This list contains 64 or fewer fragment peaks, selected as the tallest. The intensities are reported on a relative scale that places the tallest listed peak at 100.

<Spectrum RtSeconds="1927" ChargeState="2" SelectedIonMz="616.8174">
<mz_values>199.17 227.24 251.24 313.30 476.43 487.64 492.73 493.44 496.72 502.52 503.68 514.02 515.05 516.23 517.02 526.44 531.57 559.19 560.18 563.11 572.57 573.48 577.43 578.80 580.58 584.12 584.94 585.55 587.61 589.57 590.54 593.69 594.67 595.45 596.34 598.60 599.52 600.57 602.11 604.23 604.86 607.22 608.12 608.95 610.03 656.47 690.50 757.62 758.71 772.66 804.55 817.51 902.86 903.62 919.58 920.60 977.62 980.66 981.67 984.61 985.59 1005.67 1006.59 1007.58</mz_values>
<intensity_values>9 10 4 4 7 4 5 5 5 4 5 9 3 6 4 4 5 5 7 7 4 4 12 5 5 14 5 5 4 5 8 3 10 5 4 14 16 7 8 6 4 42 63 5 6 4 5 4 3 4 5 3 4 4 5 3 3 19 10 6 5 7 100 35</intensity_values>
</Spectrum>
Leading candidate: IISDNLTYC[Carbamidomethyl]K[Label:13C(6)], probability 99%
Modifications: carbamidomethylation on C9 and a heavy SILAC label on K10; Elemental formula: C47[13C]6H87N13O18S; Monoisotopic mass: 1231.6214 Da; Precursor error: -0.9 ppm; Bonds covered: 7 of 9; Protein match: Nucleolar protein 58 (NOP58, Q9Y2X3); Taxon: Homo sapiens; Neutral mass: 1231.620 Da; Order taken from the database: C9-K10
Annotation:
313.30 y_2
476.43 y_3
577.43 y_4
690.50 y_5
804.55 y_6
919.58 y_7
1006.59 y_8
227.24 b_2
656.47 b_6
757.62 b_7
526.44 b_5-NH3
199.17 a_2
608.12 precursor-H2O^2+
1007.58 y_8 isotope

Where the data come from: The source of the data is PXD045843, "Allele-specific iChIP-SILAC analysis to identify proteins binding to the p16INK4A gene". Sample species: Homo sapiens. Experimental condition: strain: HCT116; material: cells; treatment: anti-FLAG immunoprecipitation (iChIP of p16INK4A locus). Digestion: trypsin. These are CID spectra acquired on LTQ Orbitrap Velos. Expect fragment mass errors of up to 0.5 m/z.